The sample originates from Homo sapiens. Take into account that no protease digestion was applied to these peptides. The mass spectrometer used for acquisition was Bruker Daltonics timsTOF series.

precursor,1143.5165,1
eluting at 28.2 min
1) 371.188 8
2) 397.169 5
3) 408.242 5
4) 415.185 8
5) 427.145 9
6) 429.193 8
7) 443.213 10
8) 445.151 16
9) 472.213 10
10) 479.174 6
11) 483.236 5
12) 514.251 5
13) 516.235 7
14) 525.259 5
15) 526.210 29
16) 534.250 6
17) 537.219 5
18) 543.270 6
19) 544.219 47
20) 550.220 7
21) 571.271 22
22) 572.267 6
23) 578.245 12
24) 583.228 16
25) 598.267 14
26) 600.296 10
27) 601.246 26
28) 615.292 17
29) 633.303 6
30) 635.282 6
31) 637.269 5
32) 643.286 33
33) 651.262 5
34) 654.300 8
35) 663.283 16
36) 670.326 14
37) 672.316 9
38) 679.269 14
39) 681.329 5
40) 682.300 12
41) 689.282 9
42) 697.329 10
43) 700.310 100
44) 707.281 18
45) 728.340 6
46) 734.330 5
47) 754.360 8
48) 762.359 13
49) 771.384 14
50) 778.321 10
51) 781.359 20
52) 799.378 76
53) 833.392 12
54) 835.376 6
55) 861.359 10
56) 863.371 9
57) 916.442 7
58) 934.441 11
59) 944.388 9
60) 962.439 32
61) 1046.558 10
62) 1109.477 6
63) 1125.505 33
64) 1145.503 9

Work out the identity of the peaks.
m/z 600.296: y5
m/z 429.193: b4
m/z 544.219: b5
m/z 643.286: b6
m/z 700.310: b7
m/z 799.378: b8
m/z 962.439: b9
m/z 526.210: b5-H2O
m/z 682.300: b7-H2O
m/z 781.359: b8-H2O
m/z 615.292: a6
m/z 672.316: a7
m/z 771.384: a8
m/z 934.441: a9
m/z 1125.505: parent-H2O
m/z 371.188: internal DVGV
m/z 445.151: internal EAED

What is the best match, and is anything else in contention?
VEAEDVGVYY (prob. 99%)

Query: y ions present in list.
y5.

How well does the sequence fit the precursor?
The theoretical m/z is 1143.5204, which gives an error of -3.5 ppm.

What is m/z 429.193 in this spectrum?
At m/z 429.193 the ion is b4, which denotes the first 4 residues (VEAE), charge 1+.